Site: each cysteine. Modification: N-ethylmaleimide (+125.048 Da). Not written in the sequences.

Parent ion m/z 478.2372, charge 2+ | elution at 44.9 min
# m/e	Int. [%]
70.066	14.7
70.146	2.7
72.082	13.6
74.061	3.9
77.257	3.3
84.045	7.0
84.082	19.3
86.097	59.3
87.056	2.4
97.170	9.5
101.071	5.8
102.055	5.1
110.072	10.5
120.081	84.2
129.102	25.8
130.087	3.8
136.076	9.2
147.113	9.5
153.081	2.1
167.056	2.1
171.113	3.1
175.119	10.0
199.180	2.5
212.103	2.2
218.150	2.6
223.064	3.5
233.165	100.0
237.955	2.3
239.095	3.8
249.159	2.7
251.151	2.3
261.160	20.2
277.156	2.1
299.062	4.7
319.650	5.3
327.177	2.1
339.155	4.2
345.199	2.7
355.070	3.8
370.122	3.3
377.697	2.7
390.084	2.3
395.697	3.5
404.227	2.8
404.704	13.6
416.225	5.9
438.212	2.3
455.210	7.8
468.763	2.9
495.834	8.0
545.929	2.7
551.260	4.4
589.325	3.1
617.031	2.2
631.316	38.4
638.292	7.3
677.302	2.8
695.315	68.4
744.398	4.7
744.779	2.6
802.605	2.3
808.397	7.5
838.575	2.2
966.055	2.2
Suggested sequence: FLGSM(ox)QTR, high
Modifications: oxidation on M5 | Chemical formula: C40H66N12O13S | Theoretical neutral mass: 954.4593 Da | Matched intensity: 67% | Source protein: Neuropathy target esterase sws (sws, Q9U969) | Position in protein: 726-733 | Observed mass: 954.460 Da | Residues the ladder does not order: Q6-T7
Ions assigned: 74.061 = immonium T, 84.045 = immonium Q-NH3, 86.097 = immonium L/I, 101.071 = immonium Q, 120.081 = immonium F, 171.113 = int(LG), 175.119 = y1, 233.165 = a2, 261.160 = b2, 319.650 = y5²⁺, 339.155 = y6-H2O²⁺, 395.697 = y7-H2O²⁺, 404.227 = y3, 404.704 = y7²⁺, 551.260 = y4, 631.316 = y6-CH4SO, 638.292 = y5, 677.302 = y6-H2O, 695.315 = y6, 744.398 = y7-CH4SO, 808.397 = y7

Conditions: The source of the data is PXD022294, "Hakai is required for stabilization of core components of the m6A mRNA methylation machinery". In terms of species, the sample is from Drosophila melanogaster. The study asks how the E3 ubiquitin ligase Hakai contributes to the m6A mRNA methyltransferase complex in Drosophila S2R+ cells. Proteome analyses compared Hakai-depleted cells with lacZ dsRNA control cells using SILAC forward and reverse label swaps, and label-free proteomes were acquired for control knockdowns. Experimental condition: strain: S2R+; material: cells; genotype: control knockdown (lacZ dsRNA). Protease: trypsin. The fragmentation method was HCD, and the measurements were made on Q Exactive Plus.